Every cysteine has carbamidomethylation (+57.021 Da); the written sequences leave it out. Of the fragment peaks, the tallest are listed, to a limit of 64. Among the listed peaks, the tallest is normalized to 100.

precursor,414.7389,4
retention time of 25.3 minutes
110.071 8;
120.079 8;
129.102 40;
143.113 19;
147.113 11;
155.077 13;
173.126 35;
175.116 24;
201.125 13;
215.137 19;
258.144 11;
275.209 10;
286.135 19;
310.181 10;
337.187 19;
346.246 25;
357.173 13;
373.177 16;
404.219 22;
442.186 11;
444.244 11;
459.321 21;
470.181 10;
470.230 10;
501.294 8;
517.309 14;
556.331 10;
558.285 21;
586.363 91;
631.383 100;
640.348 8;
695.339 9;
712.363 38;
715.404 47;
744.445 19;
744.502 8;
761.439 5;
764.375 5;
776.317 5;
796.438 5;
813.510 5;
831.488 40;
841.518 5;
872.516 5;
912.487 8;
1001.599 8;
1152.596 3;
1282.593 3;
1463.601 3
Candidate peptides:
1) VKSENPGISIGDIAKK - 0.99
Error: +0.7 ppm
Intensity explained: 44%
Backbone bonds with an ion: 11 of 15
Precursor neutral mass: 1654.926 Da
Residues whose order the peaks leave open: V1-E4, G11-D12
Peak identities:
mz,ion
129.10,y1-H2O
147.11,y1
258.14,int GIS
275.21,y2
346.25,y3
404.22,b8-H2O++
444.24,b4
459.32,y4
501.29,y10++
558.29,b5
631.38,y6
695.34,b7-NH3
712.36,b7
831.49,y8
912.49,b9
1001.60,y10

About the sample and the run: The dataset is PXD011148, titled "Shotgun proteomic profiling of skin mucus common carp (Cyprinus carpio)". The biological material was derived from Cyprinus carpio. Mucus solubilized in urea/thiourea/CHAPS lysis buffer, sonicated; 1D SDS-PAGE, silver staining, in-gel trypsin digestion; nano-LC on a 25 cm PepMap C18 column, TripleTOF 5600+ with IDA library runs and SWATH quantification. Sample details: material: skin mucus; treatment: non-exposed control; group: non-exposed control. Protease: trypsin. Source instrument: TripleTOF 5600.